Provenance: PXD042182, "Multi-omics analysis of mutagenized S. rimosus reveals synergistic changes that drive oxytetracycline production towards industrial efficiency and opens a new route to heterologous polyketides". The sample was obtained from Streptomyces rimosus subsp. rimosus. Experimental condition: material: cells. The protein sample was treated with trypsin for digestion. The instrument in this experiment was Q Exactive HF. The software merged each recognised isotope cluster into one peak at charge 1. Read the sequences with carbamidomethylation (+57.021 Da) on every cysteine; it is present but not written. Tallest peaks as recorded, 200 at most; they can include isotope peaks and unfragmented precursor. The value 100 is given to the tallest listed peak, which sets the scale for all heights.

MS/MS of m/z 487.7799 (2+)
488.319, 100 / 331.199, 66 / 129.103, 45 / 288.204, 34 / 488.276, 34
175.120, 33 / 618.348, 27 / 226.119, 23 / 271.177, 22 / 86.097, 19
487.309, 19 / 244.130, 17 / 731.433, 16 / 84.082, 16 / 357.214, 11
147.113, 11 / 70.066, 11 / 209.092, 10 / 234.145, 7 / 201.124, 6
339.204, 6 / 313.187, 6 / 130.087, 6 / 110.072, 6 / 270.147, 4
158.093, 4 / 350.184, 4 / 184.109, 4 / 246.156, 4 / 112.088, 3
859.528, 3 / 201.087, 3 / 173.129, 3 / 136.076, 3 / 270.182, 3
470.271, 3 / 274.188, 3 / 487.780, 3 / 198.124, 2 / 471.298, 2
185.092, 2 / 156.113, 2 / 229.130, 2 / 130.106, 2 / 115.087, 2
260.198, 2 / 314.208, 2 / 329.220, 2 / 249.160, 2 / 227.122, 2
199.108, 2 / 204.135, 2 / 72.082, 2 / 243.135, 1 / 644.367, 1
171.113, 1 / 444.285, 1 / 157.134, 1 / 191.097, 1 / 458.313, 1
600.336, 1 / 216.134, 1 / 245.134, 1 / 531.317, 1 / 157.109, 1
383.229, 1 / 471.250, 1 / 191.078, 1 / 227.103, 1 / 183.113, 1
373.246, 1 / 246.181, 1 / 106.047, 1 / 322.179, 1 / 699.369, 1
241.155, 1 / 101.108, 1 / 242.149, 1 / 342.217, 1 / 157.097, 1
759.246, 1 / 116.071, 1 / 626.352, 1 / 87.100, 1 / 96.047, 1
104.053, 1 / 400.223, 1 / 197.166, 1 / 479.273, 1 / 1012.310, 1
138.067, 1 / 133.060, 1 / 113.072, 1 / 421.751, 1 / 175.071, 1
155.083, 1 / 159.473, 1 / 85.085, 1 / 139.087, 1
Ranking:
- DKISSIPSK (confident, 99%)
Modified residues: none | Formula: C42H75N11O15 | Calculated monoisotopic mass: 973.5444 Da | Precursor mass error: +0.9 ppm | Share of listed intensity explained: 49% | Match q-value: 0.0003 | Protein's organism: Streptomyces rimosus | Neutral mass: 973.545 Da
Matched peaks:
y1 147.113
y2 234.145
y3 331.199
y4 444.285
y5 531.317
y6 618.348
y7 731.433
y8 859.528
b2 244.130
b3 357.214
b6 644.367
y1-H2O 129.103
y1-NH3 130.087
y3-H2O 313.187
y6-H2O 600.336
y8-NH3²⁺ 421.751
b2-H2O 226.119
b2-NH3 227.103
b3-H2O 339.204
b6-H2O 626.352
a2 216.134
a3 329.220
p²⁺ 487.780
internal PS-CO 157.097
internal IS-CO 173.129
internal SS 175.071
internal IS-H2O 183.113
internal PS 185.092
internal IS 201.124
immonium P 70.066
immonium K-NH3 84.082
immonium L/I 86.097
immonium K 101.108
immonium K-NH3 isotope 85.085
immonium L/I isotope 87.100
y1-H2O isotope 130.106
b2-H2O isotope 227.122
b2 isotope 245.134